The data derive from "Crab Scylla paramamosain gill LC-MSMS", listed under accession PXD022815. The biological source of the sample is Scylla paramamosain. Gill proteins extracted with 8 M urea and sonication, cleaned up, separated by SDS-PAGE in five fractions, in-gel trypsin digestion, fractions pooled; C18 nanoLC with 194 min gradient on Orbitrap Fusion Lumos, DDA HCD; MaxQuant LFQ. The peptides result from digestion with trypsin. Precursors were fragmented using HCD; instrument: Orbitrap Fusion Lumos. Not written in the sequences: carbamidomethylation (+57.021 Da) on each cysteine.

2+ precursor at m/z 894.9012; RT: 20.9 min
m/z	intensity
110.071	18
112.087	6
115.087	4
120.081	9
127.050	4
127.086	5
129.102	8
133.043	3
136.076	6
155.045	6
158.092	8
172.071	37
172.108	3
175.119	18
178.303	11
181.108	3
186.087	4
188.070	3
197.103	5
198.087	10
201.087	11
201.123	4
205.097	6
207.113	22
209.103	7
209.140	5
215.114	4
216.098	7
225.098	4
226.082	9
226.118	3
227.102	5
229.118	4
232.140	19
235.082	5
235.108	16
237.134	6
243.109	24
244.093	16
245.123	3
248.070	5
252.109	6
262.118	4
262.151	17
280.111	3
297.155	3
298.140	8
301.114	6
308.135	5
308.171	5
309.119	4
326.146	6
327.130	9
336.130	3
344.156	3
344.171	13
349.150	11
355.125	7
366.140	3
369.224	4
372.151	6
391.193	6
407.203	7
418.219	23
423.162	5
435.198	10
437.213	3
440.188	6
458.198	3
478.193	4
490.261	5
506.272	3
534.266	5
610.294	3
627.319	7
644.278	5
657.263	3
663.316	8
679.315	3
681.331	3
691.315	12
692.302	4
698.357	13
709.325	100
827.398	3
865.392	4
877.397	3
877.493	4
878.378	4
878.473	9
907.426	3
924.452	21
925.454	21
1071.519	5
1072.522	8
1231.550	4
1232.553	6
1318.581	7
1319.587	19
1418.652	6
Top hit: GNAEVSCFPEAHVESR, very high, 99%
Mods: only the fixed ones | Chemical formula: C74H113N23O27S | Calculated monoisotopic mass: 1787.7897 Da | Precursor error: -1.0 ppm | Share of listed intensity explained: 55% | Organism: Scylla paramamosain | Order not fixed by the main ion series: G1-N2
Matched peaks: 110.07 (imm. H); 112.09 (imm. R-NH3); 120.08 (imm. F); 133.04 (imm. C(cam)); 155.05 (b2-NH3); 158.09 (y1-NH3); 172.07 (b2); 175.12 (y1); 181.11 (int. AH-CO); 186.09 (int. NA); 201.09 (int. AE); 201.12 (int. EV-CO); 209.10 (int. AH); 209.14 (int. HV-CO); 215.11 (a3); 225.10 (b3-H2O); 226.08 (b3-NH3); 227.10 (int. PE); 229.12 (int. EV); 237.13 (int. HV); 243.11 (b3); 245.12 (y2-NH3); 248.07 (int. SC); 262.15 (y2); 298.14 (int. PEA); 308.17 (int. AHV); 344.16 (a4); 355.13 (b4-NH3); 372.15 (b4); 391.19 (y3); 435.20 (int. PEAH); 437.21 (int. EAHV); 490.26 (y4); 534.27 (int. PEAHV); 610.29 (y5-NH3); 627.32 (y5); 681.33 (y6-NH3); 698.36 (y6); 709.33 (y12++); 827.40 (y7); 907.43 (y8-NH3); 924.45 (y8); 925.45 (y8 M+1); 1071.52 (y9); 1231.55 (y10); 1318.58 (y11)